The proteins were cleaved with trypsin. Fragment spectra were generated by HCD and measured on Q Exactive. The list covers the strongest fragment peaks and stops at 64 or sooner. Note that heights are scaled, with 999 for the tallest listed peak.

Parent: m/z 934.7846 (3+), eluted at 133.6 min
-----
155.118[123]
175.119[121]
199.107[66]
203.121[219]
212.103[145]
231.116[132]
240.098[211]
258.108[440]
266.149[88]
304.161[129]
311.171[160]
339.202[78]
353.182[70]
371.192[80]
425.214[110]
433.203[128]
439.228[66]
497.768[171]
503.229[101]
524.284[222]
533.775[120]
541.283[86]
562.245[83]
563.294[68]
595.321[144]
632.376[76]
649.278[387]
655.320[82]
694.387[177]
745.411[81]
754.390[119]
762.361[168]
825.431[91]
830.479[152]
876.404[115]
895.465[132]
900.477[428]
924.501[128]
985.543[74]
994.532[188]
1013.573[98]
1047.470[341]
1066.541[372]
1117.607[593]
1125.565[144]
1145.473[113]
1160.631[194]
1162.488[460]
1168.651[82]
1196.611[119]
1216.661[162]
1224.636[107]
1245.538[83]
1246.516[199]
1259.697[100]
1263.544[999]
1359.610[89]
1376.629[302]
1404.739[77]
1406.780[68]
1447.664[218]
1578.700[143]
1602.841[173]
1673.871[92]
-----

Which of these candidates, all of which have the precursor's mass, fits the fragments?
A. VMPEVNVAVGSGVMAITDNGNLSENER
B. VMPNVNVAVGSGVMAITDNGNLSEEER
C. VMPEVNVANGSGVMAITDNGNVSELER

B, VMPNVNVAVGSGVMAITDNGNLSEEER.

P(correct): 99%
Assigned peaks:
ion	m/z
y1	175.119
a2	203.121
int PN	212.103
b2	231.116
y2	304.161
int PNV	311.171
int PNVN	425.214
y3	433.203
int PNVNV	524.284
b5	541.283
y4	562.245
int PNVNVA	595.321
y5	649.278
b6	655.320
b7	754.390
y6	762.361
b8	825.431
y7	876.404
b9	924.501
y9	1047.470
b12	1125.565
y10-NH3	1145.473
y10	1162.488
b13	1224.636
y11-H2O	1245.538
y11-NH3	1246.516
y11	1263.544
y12-NH3	1359.610
y12	1376.629
y13	1447.664
y14	1578.700
Apparently also in the isolation window: EQIPTPPAPVVAPTPLQPWIEQTHR (3+, m/z 934.84): b2 258.108, b3 371.192, y8 1066.541, y11 1404.739, y13 1602.841, y14 1673.871